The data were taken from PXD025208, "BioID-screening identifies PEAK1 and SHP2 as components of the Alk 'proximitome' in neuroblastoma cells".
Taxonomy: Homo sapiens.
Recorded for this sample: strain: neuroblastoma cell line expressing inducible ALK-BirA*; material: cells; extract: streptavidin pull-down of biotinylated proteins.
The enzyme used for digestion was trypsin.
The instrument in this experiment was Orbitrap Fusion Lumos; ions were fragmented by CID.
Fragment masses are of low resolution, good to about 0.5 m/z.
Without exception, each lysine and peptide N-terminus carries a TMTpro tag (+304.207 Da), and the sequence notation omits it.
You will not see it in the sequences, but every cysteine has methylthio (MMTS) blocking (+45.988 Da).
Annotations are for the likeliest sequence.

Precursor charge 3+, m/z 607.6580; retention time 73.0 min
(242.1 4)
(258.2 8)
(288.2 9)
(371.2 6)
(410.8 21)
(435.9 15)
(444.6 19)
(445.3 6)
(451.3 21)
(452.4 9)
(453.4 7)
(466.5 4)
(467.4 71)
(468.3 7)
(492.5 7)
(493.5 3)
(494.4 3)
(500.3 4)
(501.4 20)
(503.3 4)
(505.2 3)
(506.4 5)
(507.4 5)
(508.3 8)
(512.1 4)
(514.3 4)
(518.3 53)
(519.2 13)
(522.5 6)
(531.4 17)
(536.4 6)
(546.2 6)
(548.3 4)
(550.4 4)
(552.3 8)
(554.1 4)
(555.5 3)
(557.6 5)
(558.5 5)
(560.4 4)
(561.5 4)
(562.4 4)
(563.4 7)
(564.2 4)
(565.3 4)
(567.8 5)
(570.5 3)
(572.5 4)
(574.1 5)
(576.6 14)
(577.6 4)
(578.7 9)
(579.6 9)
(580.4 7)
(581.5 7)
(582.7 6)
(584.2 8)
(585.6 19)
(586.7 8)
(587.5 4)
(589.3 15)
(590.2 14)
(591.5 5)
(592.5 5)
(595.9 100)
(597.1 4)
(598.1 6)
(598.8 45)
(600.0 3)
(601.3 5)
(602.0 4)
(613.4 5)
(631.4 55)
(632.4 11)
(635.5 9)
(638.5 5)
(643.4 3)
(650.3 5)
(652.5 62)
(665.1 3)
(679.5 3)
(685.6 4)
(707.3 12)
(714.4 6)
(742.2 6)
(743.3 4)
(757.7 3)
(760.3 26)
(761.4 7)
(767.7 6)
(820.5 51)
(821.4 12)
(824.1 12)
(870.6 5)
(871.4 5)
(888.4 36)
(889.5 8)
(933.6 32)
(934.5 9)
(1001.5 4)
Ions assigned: y2 +LR (288.2); y4 +N(+0.98)D (518.3); y5 +I (631.4); y6 +E (760.3); y7 +Q (888.4); y7++ (444.6); y8 +I (1001.5); y8++ (501.4); b3 +DTE (650.3); b4 +G (707.3); b5 +L (820.5); b5++ (410.8); b6 +I (933.6); b6++ (467.4); b7++ +Q (531.4); b8++ +E (595.9); b9++ +I (652.5); b12++ +N(+0.98)DL (824.1); y4-H2O (500.3); y5-H2O (613.4); y7-H2O++ (435.9); b2-H2O (503.3); y4 13C (519.2); y6 13C (761.4); b5 13C (821.4); y7 13C (889.5); b6 13C (934.5)
Putative peptide: DTEGLIQEIN(+0.98)DLR
Posterior probability: 95%
Calculated mass: 1819.9488 Da; Precursor error: +1.8 ppm; Matched intensity: 58%; Cleavages seen: 9 of 12; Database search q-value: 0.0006; Organism: Homo sapiens